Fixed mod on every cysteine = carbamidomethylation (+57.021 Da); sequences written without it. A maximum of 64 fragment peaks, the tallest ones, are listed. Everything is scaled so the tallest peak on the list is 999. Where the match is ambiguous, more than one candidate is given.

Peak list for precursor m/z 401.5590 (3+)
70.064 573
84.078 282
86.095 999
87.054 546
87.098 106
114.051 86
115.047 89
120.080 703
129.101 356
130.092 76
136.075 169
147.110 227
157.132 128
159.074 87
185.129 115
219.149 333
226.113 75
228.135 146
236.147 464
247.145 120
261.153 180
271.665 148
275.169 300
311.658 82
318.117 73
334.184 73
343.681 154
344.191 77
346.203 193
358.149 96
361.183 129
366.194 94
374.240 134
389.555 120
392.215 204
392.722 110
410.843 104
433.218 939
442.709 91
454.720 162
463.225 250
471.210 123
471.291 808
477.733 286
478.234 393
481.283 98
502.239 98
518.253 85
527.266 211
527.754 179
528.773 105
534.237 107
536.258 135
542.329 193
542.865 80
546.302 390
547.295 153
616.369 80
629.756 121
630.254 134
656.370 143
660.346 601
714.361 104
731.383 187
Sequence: RFELNAPLNK as its M+1 isotope
Estimated confidence: probable
Mods: none
Theoretical neutral mass: 1200.6615 Da
Bond coverage: 7 of 9
Observed mass: 1201.655 Da (M+1 peak)
Order not shown by the fragments: R1-E3
Assigned peaks: immonium P 70.06, immonium L/I 86.10, immonium N 87.05, immonium L/I isotope 87.10, immonium F 120.08, y(1)-H2O 129.10, y(1) 147.11, int(LN) 228.14, y(4)^2 236.15, y(2) 261.15, y(5)^2 271.67, b(6)^2 366.19, y(3) 374.24, b(3) 433.22, y(4) 471.29, y(5) 542.33, b(4) 546.30, y(6) 656.37, b(5) 660.35, b(6)-NH3 714.36, b(6) 731.38

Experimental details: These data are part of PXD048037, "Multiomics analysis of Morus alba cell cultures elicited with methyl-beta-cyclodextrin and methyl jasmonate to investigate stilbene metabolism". The sample was taken from Morus alba. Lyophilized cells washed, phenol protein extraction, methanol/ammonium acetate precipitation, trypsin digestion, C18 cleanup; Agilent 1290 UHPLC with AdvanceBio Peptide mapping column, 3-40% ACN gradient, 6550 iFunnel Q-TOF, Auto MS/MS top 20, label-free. Recorded for this sample: material: suspension culture cells; extract: total protein, phenol extraction, tryptic digest; time: 72 h. Cleavage enzyme: trypsin. For these measurements the instrument was 6550 iFunnel Q-TOF LC/MS and fragmentation was done by CID.